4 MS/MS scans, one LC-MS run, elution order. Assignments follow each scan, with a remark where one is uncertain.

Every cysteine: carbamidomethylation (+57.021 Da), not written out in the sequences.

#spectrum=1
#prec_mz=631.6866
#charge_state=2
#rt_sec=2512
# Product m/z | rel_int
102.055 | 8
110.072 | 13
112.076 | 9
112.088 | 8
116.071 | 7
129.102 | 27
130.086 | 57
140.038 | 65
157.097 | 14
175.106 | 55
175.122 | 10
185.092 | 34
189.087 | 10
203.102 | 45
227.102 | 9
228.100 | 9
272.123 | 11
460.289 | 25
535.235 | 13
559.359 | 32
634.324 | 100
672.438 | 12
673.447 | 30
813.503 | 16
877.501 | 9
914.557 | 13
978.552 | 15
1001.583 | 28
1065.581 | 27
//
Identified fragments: none
Sequence: unknown

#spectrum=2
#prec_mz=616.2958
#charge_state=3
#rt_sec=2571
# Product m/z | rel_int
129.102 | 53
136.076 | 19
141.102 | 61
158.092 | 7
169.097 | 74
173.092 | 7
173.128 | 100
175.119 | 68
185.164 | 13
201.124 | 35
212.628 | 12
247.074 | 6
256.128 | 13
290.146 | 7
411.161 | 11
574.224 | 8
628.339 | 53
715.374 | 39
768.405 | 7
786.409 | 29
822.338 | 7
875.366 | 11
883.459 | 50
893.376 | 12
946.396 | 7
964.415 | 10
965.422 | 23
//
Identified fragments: none
Sequence: unknown

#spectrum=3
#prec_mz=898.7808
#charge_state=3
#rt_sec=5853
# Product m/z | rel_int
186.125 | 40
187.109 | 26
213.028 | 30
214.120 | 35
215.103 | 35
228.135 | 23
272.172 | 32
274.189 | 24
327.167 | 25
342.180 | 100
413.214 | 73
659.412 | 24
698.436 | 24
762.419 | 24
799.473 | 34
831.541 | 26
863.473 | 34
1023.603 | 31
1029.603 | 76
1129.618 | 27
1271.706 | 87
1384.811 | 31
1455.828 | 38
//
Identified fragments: none
Sequence: no peptide assigned

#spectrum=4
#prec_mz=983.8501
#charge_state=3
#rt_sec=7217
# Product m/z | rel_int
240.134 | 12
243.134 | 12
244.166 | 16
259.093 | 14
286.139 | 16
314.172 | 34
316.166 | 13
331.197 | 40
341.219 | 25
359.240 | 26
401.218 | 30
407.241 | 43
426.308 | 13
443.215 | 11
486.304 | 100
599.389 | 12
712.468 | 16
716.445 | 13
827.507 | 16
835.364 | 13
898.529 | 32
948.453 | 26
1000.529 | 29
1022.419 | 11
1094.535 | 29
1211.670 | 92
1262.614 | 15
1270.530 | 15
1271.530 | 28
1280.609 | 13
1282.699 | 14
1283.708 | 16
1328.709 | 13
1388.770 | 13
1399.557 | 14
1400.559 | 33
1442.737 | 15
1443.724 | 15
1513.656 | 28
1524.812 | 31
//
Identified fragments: none
Sequence: unknown

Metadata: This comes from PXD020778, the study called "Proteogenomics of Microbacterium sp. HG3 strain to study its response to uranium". The sample under study is from Microbacterium sp. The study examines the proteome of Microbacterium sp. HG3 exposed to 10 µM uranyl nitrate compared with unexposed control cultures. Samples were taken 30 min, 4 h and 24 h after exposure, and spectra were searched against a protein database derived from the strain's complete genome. Sample details: strain: HG3. Enzyme: trypsin. Recorded on Q Exactive HF.